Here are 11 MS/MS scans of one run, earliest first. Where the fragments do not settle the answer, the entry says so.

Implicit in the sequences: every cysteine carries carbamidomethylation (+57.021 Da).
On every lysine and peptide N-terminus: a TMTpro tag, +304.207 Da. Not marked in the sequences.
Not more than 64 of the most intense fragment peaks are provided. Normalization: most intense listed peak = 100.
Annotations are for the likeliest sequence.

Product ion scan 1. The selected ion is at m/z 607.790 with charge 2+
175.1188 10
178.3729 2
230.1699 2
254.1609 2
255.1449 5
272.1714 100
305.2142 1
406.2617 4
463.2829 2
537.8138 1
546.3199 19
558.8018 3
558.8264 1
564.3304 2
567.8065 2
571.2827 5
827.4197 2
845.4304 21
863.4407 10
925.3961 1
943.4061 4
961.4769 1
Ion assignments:
- y1 +R, 175.1188
- y2 +P, 272.1714
- y5 +PSD, 571.2827
- b1 +T, 406.2617
- b2 +G, 463.2829
- b6, 943.4061
- y2-H2O, 254.1609
- y2-NH3, 255.1449
- b3-H3PO4, 546.3199
- b6-H3PO4, 845.4304
- b6-H2O, 925.3961
- precursor-H3PO4++, 558.8018
- tag ion, 305.2142
Suggested sequence: TGT(ph)PSDPR
Probability: 95%
Precursor neutral mass: 1213.565 Da

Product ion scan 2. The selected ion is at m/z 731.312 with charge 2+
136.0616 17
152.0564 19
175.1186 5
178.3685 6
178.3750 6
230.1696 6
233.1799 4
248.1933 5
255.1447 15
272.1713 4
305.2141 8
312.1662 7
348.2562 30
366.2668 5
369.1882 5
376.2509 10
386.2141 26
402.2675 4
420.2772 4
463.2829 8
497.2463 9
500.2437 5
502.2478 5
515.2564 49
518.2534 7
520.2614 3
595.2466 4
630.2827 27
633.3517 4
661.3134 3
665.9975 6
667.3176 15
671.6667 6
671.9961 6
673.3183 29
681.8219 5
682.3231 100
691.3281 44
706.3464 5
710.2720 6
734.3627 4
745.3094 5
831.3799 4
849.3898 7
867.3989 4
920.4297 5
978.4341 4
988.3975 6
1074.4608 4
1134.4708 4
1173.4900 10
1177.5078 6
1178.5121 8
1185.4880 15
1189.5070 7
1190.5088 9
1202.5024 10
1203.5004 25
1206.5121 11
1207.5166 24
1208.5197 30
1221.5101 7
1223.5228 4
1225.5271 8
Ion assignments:
- y1 +R, 175.1186
- y2 +P, 272.1713
- y4 +GG, 386.2141
- y5 +E, 515.2564
- y6 +D, 630.2827
- y7 +D, 745.3094
- b1 +A, 376.2509
- b2 +S, 463.2829
- y2-NH3, 255.1447
- y3-NH3, 312.1662
- y4-NH3, 369.1882
- y5-H2O, 497.2463
- y10-H3PO4, 988.3975
- b5-H3PO4, 734.3627
- b6-H3PO4, 849.3898
- b7-H3PO4, 978.4341
- a1, 348.2562
- precursor-H3PO4++, 682.3231
- tag ion, 305.2141
Suggested sequence: ASSS(ph)DDEGGPR
Probability: 50%
Also possible: ASS(ph)SDDEGGPR (confidence 45%)
Protein: A-kinase anchor protein 12 (Akap12, Q9WTQ5); Protein positions: 681-691; Precursor neutral mass: 1460.609 Da

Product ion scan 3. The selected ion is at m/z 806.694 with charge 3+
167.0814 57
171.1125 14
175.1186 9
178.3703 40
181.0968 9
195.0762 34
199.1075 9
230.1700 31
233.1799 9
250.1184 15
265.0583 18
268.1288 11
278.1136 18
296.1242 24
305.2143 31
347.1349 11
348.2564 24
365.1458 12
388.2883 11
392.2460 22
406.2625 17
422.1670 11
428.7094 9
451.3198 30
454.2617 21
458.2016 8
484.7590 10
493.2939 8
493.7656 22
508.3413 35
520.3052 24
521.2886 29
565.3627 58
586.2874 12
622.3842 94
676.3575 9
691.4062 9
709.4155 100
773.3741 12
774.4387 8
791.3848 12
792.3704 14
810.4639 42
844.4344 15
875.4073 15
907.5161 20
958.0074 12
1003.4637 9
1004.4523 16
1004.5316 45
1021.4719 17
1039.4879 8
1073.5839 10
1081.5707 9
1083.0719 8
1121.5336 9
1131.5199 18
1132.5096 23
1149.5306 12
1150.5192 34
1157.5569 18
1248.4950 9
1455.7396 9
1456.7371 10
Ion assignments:
- y1 +K, 451.3198
- y2 +G, 508.3413
- y3 +G, 565.3627
- y4 +G, 622.3842
- y5 +S, 709.4155
- y6 +T, 810.4639
- y7 +P, 907.5161
- y7++, 454.2617
- y9++ +PS(ph), 586.2874
- b1 +S, 392.2460
- b2 +Q, 520.3052
- y5-H2O, 691.4062
- y9-H3PO4, 1073.5839
- b4-H2O, 676.3575
- b5-H2O, 791.3848
- b5-NH3, 792.3704
- b7-H3PO4, 1021.4719
- b8-H3PO4, 1149.5306
- internal PT-CO, 171.1125
- internal PT-H2O, 181.0968
- internal PT, 199.1075
- internal PS(ph), 265.0583
- tag ion, 305.2143
Suggested sequence: SQSSDT(ph)EQPS(ph)PTSGGGK
Probability: 40%
Also possible: SQSS(ph)DTEQPS(ph)PTSGGGK (confidence 35%); SQS(ph)SDTEQPS(ph)PTSGGGK (confidence 20%)
Protein: Eukaryotic translation initiation factor 4B (Eif4b, Q8BGD9); Protein positions: 495-511; Precursor neutral mass: 2417.060 Da

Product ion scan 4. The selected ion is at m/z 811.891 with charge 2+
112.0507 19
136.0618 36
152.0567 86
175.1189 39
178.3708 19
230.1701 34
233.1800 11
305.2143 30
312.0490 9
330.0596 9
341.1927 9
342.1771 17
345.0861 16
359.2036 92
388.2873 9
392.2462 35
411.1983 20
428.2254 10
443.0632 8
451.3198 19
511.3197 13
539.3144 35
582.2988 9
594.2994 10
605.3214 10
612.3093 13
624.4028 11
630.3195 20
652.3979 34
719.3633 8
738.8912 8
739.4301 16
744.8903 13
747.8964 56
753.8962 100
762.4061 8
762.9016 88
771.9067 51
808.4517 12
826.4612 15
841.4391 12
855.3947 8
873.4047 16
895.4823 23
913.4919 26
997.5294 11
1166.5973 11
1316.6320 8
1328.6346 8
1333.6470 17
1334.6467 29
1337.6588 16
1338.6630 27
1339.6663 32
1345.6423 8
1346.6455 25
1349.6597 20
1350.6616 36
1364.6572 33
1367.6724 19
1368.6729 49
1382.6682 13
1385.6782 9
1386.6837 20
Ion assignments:
- y1 +R, 175.1189
- y3 +PS, 359.2036
- b1 +S, 392.2462
- b2 +F, 539.3144
- b3 +I, 652.3979
- b4 +S, 739.4301
- b5 +S, 826.4612
- b6 +S, 913.4919
- y3-H2O, 341.1927
- y3-NH3, 342.1771
- y4-H3PO4, 428.2254
- y6-H3PO4, 612.3093
- y9-H3PO4, 873.4047
- b5-H2O, 808.4517
- b6-H2O, 895.4823
- b9-H3PO4, 1166.5973
- a2, 511.3197
- a3, 624.4028
- precursor-H3PO4++, 762.9016
- tag ion, 305.2143
Suggested sequence: SFISSSPSS(ph)PSR
Probability: 90%
Protein: Sorbin and SH3 domain-containing protein 2 (Sorbs2, Q3UTJ2); Protein positions: 374-385; Precursor neutral mass: 1621.767 Da

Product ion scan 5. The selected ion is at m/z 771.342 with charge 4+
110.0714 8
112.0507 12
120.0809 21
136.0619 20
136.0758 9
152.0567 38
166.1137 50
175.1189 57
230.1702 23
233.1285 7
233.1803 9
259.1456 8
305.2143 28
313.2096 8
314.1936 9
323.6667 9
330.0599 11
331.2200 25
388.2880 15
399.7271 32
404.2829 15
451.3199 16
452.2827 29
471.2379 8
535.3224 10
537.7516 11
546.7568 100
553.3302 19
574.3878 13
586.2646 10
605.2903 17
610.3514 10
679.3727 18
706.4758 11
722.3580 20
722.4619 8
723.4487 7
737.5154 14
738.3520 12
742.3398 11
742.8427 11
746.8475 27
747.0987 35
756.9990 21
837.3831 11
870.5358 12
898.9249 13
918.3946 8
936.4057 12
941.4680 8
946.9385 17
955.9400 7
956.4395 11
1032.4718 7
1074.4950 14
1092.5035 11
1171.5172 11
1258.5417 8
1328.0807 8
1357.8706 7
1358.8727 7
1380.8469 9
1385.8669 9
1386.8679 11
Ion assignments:
- y1 +R, 175.1189
- y2 +R, 331.2200
- y2++, 166.1137
- y4++ +AD, 259.1456
- y5++ +E, 323.6667
- y9, 1092.5035
- y9++, 546.7568
- y15+++, 605.2903
- b1 +F, 452.2827
- b2 +T, 553.3302
- b3 +G, 610.3514
- y2-H2O, 313.2096
- y2-NH3, 314.1936
- y9-H2O, 1074.4950
- y9-H2O++, 537.7516
- y12-NH3++, 742.3398
- y15-NH3++, 898.9249
- y16-H2O++, 955.9400
- y16-NH3++, 956.4395
- b2-H2O, 535.3224
- b4-H3PO4, 679.3727
- b6-H3PO4, 941.4680
- b8-H3PO4, 1171.5172
- b14-H3PO4++, 946.9385
- precursor-H3PO4++++, 746.8475
- immonium H, 110.0714
- immonium F, 120.0809
- immonium Y, 136.0758
- tag ion, 305.2143
- y12-NH3++ 13C, 742.8427
- precursor-H3PO4++++ 13C, 747.0987
Suggested sequence: FTGS(ph)FDDDAEIHRDPYGEEADRR
Probability: 99%
Protein: Protein transport protein Sec16A (Sec16a, E9QAT4); Protein positions: 1339-1361; Precursor neutral mass: 3081.339 Da

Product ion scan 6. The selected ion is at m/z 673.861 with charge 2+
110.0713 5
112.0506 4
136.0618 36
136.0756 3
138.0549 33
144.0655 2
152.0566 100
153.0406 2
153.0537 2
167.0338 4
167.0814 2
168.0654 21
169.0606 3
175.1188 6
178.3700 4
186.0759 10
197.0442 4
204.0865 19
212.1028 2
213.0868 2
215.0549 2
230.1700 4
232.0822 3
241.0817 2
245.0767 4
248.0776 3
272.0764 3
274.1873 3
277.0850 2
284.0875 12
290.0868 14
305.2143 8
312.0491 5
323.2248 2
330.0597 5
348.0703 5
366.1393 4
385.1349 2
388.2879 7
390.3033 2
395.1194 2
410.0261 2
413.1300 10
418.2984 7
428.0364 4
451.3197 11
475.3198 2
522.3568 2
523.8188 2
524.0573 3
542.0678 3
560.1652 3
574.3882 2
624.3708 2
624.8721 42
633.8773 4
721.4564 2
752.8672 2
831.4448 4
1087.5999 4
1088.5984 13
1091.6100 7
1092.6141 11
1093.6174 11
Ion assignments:
- y1 +R, 175.1188
- y2 +V, 274.1873
- b1 +I, 418.2984
- b2 +G, 475.3198
- b3 +V, 574.3882
- b4 +F, 721.4564
- y8-H3PO4, 831.4448
- a1, 390.3033
- precursor-H3PO4++, 624.8721
- tag ion, 305.2143
Suggested sequence: IGVFNAS(ph)VR
Probability: 90%
Protein: Ras-related protein Rab-23 (Rab23, Q9D4I9); Protein positions: 191-199; Precursor neutral mass: 1345.707 Da

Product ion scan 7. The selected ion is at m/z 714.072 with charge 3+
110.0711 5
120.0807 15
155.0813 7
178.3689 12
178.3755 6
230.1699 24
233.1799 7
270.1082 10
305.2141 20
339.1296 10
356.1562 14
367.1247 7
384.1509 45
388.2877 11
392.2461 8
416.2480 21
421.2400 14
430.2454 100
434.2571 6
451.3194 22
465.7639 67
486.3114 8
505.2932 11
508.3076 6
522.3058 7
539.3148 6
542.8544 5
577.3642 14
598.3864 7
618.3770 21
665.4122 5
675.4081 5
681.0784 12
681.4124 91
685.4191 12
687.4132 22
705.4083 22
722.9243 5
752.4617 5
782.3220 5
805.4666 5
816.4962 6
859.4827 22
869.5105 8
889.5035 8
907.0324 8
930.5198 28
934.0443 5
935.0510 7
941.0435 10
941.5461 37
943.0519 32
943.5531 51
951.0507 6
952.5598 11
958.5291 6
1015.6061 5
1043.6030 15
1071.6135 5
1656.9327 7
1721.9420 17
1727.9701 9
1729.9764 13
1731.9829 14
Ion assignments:
- y1 +K, 451.3194
- y2 +F, 598.3864
- y3 +S, 685.4191
- y5 +GF, 889.5035
- b1 +S, 392.2461
- b2 +F, 539.3148
- b3++ +K, 486.3114
- b4++ +L, 542.8544
- y6-H3PO4, 958.5291
- y7-H3PO4, 1071.6135
- y8-H3PO4++, 752.4617
- b5-H3PO4++, 577.3642
- b8-H3PO4++, 722.9243
- precursor-H3PO4+++, 681.4124
- immonium F, 120.0807
- tag ion, 305.2141
Suggested sequence: SFKLS(ph)GFSFK
Probability: 99%
Protein: Myristoylated alanine-rich C-kinase substrate (Marcks, P26645); Protein positions: 156-165; Precursor neutral mass: 2139.194 Da

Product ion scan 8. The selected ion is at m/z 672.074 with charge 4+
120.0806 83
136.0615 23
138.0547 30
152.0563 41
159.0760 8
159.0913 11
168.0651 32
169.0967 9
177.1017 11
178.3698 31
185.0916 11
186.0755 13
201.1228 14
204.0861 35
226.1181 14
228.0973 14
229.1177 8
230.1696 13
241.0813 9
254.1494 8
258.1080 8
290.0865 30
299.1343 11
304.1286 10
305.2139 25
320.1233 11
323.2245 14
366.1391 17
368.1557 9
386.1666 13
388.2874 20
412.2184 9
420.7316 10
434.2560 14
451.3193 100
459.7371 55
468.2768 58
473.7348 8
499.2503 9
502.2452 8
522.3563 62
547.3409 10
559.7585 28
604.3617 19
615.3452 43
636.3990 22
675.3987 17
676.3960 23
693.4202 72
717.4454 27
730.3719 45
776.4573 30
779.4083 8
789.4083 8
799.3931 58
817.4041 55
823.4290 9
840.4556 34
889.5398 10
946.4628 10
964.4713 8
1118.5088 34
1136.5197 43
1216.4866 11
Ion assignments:
- y1 +K, 451.3193
- y2 +A, 522.3563
- y3 +N, 636.3990
- y4 +G, 693.4202
- y5 +M(ox), 840.4556
- y5++, 420.7316
- b1 +Y, 468.2768
- b2 +F, 615.3452
- b3 +D, 730.3719
- b7, 1216.4866
- y4-NH3, 676.3960
- y5-CH4SO, 776.4573
- y5-NH3, 823.4290
- y5-NH3++, 412.2184
- y6-CH4SO, 889.5398
- b4-H3PO4, 799.3931
- b5-H3PO4, 946.4628
- b7-H3PO4, 1118.5088
- internal SA, 159.0760
- internal LS, 201.1228
- internal DL, 229.1177
- internal FGD, 320.1233
- immonium F, 120.0806
- tag ion, 305.2139
Suggested sequence: YFDS(ph)FGDLSSASAIM(ox)GNAK
Probability: 30%
Also possible: YFDSFGDLS(ph)SASAIM(ox)GNAK (confidence 25%); YFDSFGDLSS(ph)ASAIM(ox)GNAK (confidence 20%); YFDSFGDLSSAS(ph)AIM(ox)GNAK (confidence 20%)
Precursor neutral mass: 2684.267 Da

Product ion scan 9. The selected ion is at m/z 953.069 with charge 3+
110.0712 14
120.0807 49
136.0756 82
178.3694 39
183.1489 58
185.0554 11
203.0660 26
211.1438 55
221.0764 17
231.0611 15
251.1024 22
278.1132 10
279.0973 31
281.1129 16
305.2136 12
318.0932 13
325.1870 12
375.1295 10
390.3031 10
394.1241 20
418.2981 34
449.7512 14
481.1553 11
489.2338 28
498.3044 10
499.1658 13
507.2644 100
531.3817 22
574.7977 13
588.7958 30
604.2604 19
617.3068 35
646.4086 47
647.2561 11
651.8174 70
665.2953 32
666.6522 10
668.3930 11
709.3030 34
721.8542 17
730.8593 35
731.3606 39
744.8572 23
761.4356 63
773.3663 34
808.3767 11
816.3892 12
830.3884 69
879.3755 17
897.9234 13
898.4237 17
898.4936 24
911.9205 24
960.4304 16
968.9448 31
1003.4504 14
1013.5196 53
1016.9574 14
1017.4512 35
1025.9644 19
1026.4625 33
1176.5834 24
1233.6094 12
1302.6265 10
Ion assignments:
- y2 +DS, 221.0764
- y4 +YD, 499.1658
- y6 +PL, 709.3030
- b1 +L, 418.2981
- b2 +L, 531.3817
- b3 +D, 646.4086
- b4 +D, 761.4356
- b5 +H, 898.4936
- b5++, 449.7512
- b6 +D, 1013.5196
- b6++, 507.2644
- b7 +Y, 1176.5834
- b7++, 588.7958
- b8 +G, 1233.6094
- b8++, 617.3068
- b12++, 879.3755
- y2-H2O, 203.0660
- y3-H2O, 318.0932
- y4-H2O, 481.1553
- b9-H3PO4, 1302.6265
- b9-H3PO4++, 651.8174
- b10-H3PO4++, 744.8572
- b11-H3PO4++, 773.3663
- b12-H3PO4++, 830.3884
- b13-H3PO4++, 911.9205
- b14-H3PO4++, 968.9448
- b15-H3PO4++, 1025.9644
- a1, 390.3031
- internal PL-CO, 183.1489
- internal PL, 211.1438
- internal DD, 231.0611
- internal DY-CO, 251.1024
- internal NY, 278.1132
- internal DY, 279.0973
- internal NPL, 325.1870
- internal YDD, 394.1241
- internal PLYD, 489.2338
- internal PLYDD, 604.2604
- immonium H, 110.0712
- immonium Y, 136.0756
- tag ion, 305.2136
- b15-H3PO4++ 13C, 1026.4625
Suggested sequence: LLDDHDYGS(ph)WGNYNNPLYDDS
Probability: 99%
Protein: Prostate androgen-regulated mucin-like protein 1 homolog (Parm1, Q923D3); Protein positions: 276-296; Precursor neutral mass: 2856.185 Da

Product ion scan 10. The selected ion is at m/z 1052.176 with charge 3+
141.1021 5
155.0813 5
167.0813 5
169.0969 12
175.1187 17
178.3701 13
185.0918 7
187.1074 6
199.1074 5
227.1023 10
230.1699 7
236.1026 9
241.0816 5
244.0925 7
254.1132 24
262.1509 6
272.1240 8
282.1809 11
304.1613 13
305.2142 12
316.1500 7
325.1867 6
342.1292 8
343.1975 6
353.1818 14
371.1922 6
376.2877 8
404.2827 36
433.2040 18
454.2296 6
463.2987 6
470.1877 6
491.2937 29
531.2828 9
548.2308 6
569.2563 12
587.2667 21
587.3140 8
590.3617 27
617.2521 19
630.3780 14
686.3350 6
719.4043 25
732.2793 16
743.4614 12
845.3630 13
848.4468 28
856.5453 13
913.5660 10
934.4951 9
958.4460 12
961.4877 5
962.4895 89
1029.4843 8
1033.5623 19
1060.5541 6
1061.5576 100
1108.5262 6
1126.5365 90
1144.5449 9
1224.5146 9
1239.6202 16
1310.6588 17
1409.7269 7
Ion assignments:
- y1 +R, 175.1187
- y2 +E, 304.1613
- y3 +E, 433.2040
- y4 +D, 548.2308
- y10, 1224.5146
- b1 +W, 491.2937
- b2 +V, 590.3617
- b3 +E, 719.4043
- b4 +E, 848.4468
- b5 +N, 962.4895
- b6 +V, 1061.5576
- y5-H3PO4, 617.2521
- y6-H3PO4, 732.2793
- y7-H3PO4, 845.3630
- y8-H3PO4, 958.4460
- y9-H3PO4, 1029.4843
- y10-H3PO4, 1126.5365
- y11-H3PO4, 1239.6202
- y12-H3PO4, 1310.6588
- y13-H3PO4, 1409.7269
- a1, 463.2987
- a5, 934.4951
- a6, 1033.5623
- internal PA-CO, 141.1021
- internal PS-H2O, 167.0813
- internal PA, 169.0969
- internal PS, 185.0918
- internal SV, 187.1074
- internal EN, 244.0925
- internal PSS-H2O, 254.1132
- internal PSS, 272.1240
- internal ALP, 282.1809
- internal VTD, 316.1500
- internal VPSS, 371.1922
- internal PSSVTD, 587.2667
- tag ion, 305.2142
Suggested sequence: WVEENVPSSVTDVALPALLDS(ph)DEER
Probability: 99%
Protein: Transmembrane protein 87A (Tmem87a, Q8BXN9); Protein positions: 520-544; Precursor neutral mass: 3153.506 Da

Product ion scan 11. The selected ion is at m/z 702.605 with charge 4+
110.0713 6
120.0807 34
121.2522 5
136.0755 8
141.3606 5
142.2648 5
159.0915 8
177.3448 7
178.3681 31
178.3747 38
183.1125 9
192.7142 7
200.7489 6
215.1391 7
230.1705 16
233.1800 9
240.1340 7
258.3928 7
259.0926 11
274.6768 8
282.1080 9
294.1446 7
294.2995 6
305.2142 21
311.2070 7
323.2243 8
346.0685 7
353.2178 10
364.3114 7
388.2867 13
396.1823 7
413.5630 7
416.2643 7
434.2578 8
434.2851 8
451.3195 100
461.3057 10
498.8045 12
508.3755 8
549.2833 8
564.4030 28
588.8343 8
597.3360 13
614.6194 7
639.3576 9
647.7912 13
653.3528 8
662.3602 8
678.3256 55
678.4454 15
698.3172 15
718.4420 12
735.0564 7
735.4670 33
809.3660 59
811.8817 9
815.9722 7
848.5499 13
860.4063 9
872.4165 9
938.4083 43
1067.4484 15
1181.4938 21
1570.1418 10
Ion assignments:
- y1 +K, 451.3195
- y2 +L, 564.4030
- y3 +N, 678.4454
- y4 +G, 735.4670
- y5 +L, 848.5499
- b1 +E, 434.2578
- b2 +D, 549.2833
- b3 +E, 678.3256
- b4 +M, 809.3660
- b5 +E, 938.4083
- b6 +E, 1067.4484
- b7 +N, 1181.4938
- y4-NH3, 718.4420
- y5-NH3++, 416.2643
- internal LT, 215.1391
- internal EE, 259.0926
- tag ion, 305.2142
Suggested sequence: EDEMEENLTQVGS(ph)ILGNLK
Probability: 95%
Protein: Synaptosomal-associated protein 23 (Snap23, O09044); Protein positions: 148-166; Precursor neutral mass: 2806.391 Da

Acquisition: In terms of species, the sample is from Mus musculus. Experimental condition: material: pancreas tissue; extract: phosphopeptide enrichment (Fe-NTA). Digestion of the proteins employed trypsin. Spectra were recorded on Orbitrap Fusion Lumos using HCD fragmentation.